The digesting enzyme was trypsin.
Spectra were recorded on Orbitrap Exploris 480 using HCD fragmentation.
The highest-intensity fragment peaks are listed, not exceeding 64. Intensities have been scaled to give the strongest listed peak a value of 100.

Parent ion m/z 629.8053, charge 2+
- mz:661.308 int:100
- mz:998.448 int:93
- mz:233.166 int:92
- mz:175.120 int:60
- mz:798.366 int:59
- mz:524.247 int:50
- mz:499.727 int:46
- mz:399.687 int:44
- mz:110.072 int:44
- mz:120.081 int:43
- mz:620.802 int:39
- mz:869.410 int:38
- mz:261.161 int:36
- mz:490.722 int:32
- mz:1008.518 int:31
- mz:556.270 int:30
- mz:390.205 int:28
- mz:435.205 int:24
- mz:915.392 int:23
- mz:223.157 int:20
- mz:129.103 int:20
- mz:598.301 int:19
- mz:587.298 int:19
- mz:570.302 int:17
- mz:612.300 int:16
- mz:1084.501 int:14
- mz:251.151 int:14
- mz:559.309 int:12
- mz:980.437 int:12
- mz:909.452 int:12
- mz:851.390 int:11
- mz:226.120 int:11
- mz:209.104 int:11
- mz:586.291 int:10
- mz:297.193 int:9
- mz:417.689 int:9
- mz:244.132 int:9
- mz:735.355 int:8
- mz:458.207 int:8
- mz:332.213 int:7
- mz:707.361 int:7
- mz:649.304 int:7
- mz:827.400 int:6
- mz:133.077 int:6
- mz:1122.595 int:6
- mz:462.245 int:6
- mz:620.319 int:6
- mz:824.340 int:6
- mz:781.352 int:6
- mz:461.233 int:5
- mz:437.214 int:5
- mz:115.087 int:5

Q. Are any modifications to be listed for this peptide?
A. No, none.

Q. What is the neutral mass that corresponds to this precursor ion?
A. It comes to 1257.596 Da, via (m/z − 1.00728) × 2.

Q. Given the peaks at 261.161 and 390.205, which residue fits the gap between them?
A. Gap of 129.044 observed, consistent with residue mass 129.043 for glutamate (E).

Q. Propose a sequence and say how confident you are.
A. FIEAHHSFDR, secure

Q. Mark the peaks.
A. 110.072 -> Imm-H | 120.081 -> Imm-F | 175.120 -> y1 | 209.104 -> int. AH | 233.166 -> a2 | 261.161 -> b2 | 390.205 -> b3 | 399.687 -> y6 2+ | 435.205 -> y7 2+ | 437.214 -> y3 | 490.722 -> y8-H2O 2+ | 499.727 -> y8 2+ | 524.247 -> y4 | 556.270 -> y9 2+ | 570.302 -> a5 | 598.301 -> b5 | 620.802 -> prec-H2O 2+ | 661.308 -> y5 | 707.361 -> a6 | 735.355 -> b6 | 798.366 -> y6 | 851.390 -> y7-H2O | 869.410 -> y7 | 980.437 -> y8-H2O | 998.448 -> y8 | 1084.501 -> b9

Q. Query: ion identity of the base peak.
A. Ion y5 is the peak at m/z 661.308: the last 5 residues (HSFDR), charge 1+.

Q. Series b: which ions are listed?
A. b2, b3, b5, b6 and b9.